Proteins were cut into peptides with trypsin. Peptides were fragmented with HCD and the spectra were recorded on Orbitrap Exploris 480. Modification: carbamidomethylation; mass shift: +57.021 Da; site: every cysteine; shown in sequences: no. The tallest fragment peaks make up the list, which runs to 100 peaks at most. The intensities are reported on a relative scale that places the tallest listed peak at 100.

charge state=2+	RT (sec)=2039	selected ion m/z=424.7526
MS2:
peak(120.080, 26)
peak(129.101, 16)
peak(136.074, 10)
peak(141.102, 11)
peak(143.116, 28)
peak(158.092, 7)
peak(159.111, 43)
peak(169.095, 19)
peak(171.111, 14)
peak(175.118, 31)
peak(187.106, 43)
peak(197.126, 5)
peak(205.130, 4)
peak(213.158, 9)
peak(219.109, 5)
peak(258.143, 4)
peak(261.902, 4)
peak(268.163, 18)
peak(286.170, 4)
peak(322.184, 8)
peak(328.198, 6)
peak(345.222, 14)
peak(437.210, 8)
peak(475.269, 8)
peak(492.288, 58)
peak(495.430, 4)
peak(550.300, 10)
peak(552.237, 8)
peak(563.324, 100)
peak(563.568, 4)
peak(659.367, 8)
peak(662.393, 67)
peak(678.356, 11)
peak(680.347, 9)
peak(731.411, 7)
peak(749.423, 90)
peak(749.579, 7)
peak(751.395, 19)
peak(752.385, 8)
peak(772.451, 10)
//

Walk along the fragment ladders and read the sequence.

In neutral form, the 2+ precursor at m/z 424.7526 has a mass of 847.491 Da.

y ladder as read from the C-terminus, with water plus a proton (19.018) as the base:
y1 175.118: +156.100 = R
y3 345.222: +170.104 = a mass that would fit A + V, or G + L/I
y4 492.288: +147.066 = F
y5 563.324: +71.036 = A
y6 662.393: +99.069 = V
y7 749.423: +87.030 = S
Interval from the last y ion to the full peptide (MH+): 99.07 = V

Result: VSVAF(170.104 Da)R, incomplete where a mass is shown.

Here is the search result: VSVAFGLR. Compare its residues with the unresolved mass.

170.104: GL, 170.106 by calculation
Calculated mass 847.492 Da; observed 847.491 Da.

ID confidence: very strong, 99%
Fragment assignments:
  175.118 y1
  345.222 y3
  492.288 y4
  563.324 y5
  662.393 y6
  749.423 y7
  187.106 b2
  158.092 y1-NH3
  328.198 y3-NH3
  731.411 y7-H2O
  169.095 b2-H2O
  268.163 b3-H2O
  159.111 a2
  143.116 int(VA-CO)
  171.111 int(VA)
  219.109 int(AF)
  258.143 int(SVA)
  120.080 imm(F)